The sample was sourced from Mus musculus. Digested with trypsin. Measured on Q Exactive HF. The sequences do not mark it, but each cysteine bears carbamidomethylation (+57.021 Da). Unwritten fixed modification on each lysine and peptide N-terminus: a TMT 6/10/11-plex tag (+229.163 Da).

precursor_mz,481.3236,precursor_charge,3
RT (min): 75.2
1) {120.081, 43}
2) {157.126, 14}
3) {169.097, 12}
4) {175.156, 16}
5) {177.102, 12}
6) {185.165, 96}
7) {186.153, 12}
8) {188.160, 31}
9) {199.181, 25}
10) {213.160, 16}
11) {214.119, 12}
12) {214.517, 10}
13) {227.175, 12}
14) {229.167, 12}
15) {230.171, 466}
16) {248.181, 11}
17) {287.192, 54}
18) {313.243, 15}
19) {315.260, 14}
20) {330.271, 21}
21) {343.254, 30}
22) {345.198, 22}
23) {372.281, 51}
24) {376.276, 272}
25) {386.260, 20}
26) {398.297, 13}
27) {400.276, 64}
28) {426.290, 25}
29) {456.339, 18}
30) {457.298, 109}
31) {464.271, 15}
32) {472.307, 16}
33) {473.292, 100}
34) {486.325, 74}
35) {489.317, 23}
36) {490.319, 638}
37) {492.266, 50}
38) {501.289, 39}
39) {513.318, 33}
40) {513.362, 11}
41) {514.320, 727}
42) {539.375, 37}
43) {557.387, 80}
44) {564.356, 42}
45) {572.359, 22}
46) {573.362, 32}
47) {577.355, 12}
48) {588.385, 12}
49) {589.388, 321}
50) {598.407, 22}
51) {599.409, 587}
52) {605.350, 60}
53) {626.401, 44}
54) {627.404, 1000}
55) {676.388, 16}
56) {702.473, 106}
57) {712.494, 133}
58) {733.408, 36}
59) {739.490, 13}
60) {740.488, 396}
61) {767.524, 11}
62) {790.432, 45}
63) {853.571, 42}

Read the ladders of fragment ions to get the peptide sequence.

Precursor: m/z 481.3236; charge: 3+; neutral mass: 1440.949 Da.

y ladder, starting at 19.018 for water plus a proton, read from the C-terminus:
y1 376.276: +357.258 = K(+229.16)
y2 490.319: +114.043 = N
y3 589.388: +99.069 = V
y4 702.473: +113.085 = L/I
From the last y ion to the intact peptide (MH+): 739.48 = a gap (residues unknown)

Beginning at a proton (1.007), read the b ions from the N-terminus:
b1 287.192: +286.185 = G with the terminal +229.16
b2 400.276: +113.084 = L/I
b3 457.298: +57.022 = G
b4 514.320: +57.022 = G
b5 627.404: +113.084 = L/I
b6 740.488: +113.084 = L/I
b7 853.571: +113.083 = L/I
Subtract the last b ion from the whole peptide (MH+, less water): 570.37 = a gap (residues unknown)

GLGGLILVNK, calculated mass 1440.943 Da, is the peptide that was matched. The ladders do not distinguish L from I.

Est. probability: 99%
Explained peaks:
376.276: y1+
490.319: y2+
589.388: y3+
702.473: y4+
287.192: b1+
400.276: b2+
457.298: b3+
514.320: b4+
627.404: b5+
740.488: b6+
853.571: b7+
472.307: y2-H2O+
473.292: y2-NH3+
572.359: y3-NH3+
372.281: a2+
486.325: a4+
599.409: a5+
712.494: a6+
185.165: int LV-CO
199.181: int LI-CO
213.160: int LV
214.119: int VN
227.175: int LI
230.171: cleaved tag